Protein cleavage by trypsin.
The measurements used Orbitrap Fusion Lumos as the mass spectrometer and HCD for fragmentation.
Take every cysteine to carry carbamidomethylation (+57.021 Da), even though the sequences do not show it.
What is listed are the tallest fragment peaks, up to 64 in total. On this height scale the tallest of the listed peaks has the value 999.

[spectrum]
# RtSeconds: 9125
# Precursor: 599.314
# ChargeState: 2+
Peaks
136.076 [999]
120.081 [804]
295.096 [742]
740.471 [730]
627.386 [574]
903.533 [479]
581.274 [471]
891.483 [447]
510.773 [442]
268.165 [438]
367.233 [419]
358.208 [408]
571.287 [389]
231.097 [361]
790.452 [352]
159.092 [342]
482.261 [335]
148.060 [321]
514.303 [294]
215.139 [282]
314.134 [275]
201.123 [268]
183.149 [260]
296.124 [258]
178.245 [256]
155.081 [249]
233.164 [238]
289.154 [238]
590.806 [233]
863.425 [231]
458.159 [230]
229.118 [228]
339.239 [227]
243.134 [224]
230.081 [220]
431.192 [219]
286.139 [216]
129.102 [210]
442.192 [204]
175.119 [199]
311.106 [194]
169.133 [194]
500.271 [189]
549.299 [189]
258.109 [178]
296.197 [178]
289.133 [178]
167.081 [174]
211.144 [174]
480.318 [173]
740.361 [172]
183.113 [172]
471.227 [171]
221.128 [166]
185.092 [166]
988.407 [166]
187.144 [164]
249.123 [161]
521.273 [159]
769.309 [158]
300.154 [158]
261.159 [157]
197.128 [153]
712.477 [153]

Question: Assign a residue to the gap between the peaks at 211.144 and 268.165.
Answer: The interval measures 57.021 and matches glycine (G), residue mass 57.021.

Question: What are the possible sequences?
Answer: LPGLVFLYM(ox)E (0.98)

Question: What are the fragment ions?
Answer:
y1+: 148.060
y2+: 295.096
y3+: 458.159
b2+: 211.144
b3+: 268.165
b5+: 480.318
b6+: 627.386
b7+: 740.471
b8+: 903.533
y2-CH4SO+: 231.097
a2+: 183.149
a7+: 712.477
prec-NH3++: 590.806
int PGLV: 367.233
int PGLVF: 514.303
immonium F: 120.081
immonium Y: 136.076